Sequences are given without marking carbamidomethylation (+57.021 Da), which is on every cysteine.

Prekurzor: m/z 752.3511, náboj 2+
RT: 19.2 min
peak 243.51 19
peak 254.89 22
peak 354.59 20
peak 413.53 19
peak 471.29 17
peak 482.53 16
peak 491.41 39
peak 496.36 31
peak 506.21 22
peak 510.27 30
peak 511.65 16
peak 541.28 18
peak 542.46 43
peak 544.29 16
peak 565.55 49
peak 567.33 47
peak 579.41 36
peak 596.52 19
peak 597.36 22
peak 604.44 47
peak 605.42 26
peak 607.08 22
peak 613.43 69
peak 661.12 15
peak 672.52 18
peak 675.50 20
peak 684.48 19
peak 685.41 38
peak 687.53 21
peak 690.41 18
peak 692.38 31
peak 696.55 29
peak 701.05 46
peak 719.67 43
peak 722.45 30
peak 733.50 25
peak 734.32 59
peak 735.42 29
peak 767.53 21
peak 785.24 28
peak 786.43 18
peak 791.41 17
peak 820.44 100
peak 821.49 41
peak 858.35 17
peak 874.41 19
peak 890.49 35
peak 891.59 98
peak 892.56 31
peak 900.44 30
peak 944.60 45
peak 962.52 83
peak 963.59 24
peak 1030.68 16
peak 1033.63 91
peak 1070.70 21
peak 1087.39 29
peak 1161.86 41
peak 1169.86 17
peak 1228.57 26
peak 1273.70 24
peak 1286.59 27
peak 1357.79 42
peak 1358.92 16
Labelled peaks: b6 (471.29) | b7 (542.46) | y6 (604.44) | b8 (613.43) | b9 (684.48) | y7 (719.67) | b10-H2O (767.53) | y8 (820.44) | y8 iso1 (821.49) | y9 (891.59) | y9 iso1 (892.56) | b11 (900.44) | y10 (962.52) | y10 iso1 (963.59) | y11 (1033.63) | y13 (1161.86) | b15 (1286.59) | b16 (1357.79) | b16 iso1 (1358.92)
Matches: {"GDVAGAAAATDDAEAAK": "99%"}
Mods: none | Molecular formula: C60H98N18O27 | Calculated mass: 1502.6849 Da | Error: +1.8 ppm | Explained intensity: 43% | Bonds covered: 9 of 16 | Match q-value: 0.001 | From protein: Penicillin-binding protein (SLIV_21910, A0ABN4DW61) | Observed mass: 1502.688 Da | Order not fixed by the main ion series: G1-A4, G5-A6, D12-A15

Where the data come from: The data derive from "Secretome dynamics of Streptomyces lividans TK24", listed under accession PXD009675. organism=Streptomyces lividans TK24. Experimental condition: strain: TK24; material: culture supernatant (secretome); medium: minimal medium; time: late-log exponential phase; method: in-solution digestion. Proteins were cut into peptides with trypsin. Ion dissociation was performed by CID. Fragment tolerance: 0.5 m/z.